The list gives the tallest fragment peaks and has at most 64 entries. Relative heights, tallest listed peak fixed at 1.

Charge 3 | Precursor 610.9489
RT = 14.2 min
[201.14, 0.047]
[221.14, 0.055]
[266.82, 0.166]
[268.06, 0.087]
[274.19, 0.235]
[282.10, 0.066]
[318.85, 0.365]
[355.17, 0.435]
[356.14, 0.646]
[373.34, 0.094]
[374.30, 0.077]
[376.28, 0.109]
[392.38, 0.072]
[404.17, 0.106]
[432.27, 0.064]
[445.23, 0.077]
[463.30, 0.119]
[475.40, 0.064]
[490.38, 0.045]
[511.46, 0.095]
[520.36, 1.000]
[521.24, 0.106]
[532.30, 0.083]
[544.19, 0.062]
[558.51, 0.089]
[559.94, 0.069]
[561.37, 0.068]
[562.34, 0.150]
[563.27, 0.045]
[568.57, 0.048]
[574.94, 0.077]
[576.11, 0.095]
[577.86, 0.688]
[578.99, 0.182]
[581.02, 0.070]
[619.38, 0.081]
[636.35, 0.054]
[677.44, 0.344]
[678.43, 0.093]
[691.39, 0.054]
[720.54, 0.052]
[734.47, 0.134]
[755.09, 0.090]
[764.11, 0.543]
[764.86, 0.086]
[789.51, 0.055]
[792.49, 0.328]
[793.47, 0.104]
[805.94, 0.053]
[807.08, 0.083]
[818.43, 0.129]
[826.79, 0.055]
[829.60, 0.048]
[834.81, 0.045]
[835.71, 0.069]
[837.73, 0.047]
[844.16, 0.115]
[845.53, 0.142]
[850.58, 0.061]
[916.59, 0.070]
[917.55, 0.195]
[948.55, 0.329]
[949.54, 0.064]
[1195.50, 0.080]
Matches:
- [iTRAQ8plex]-SAVDDC[Carbamidomethyl]QDSW[Dioxidation]RR	highly likely
Formula: C66[13C]7H115N24[15N]O28S
Monoisotopic mass: 1829.8269 Da
Mass error: -1.1 ppm
Bonds covered: 7 of 11
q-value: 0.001
Observed mass: 1829.825 Da
Stretches of unproven order: C6-Q7, S9-R12
Peaks accounted for: 318.85 [y4 2+], 376.28 [y5 2+], 392.38 [b1], 445.23 [b2-H2O], 463.30 [b2], 511.46 [y7-H2O 2+], 520.36 [y7 2+], 562.34 [b3], 563.27 [b3 iso1], 577.86 [y8 2+], 619.38 [y4-NH3], 636.35 [y4], 677.44 [b4], 678.43 [b4 iso1], 720.54 [y11 2+], 734.47 [y5-NH3], 792.49 [b5], 793.47 [b5 iso1], 1195.50 [b8]

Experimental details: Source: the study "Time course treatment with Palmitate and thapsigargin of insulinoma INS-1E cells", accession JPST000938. Organism(s): Rattus rattus. Experimental condition: material: INS-1E insulinoma cells; strain: INS-1E. Proteolytic enzyme: trypsin. Acquired on LTQ Orbitrap Velos with CID. Low-resolution MS/MS; allow 0.5 m/z on fragment masses.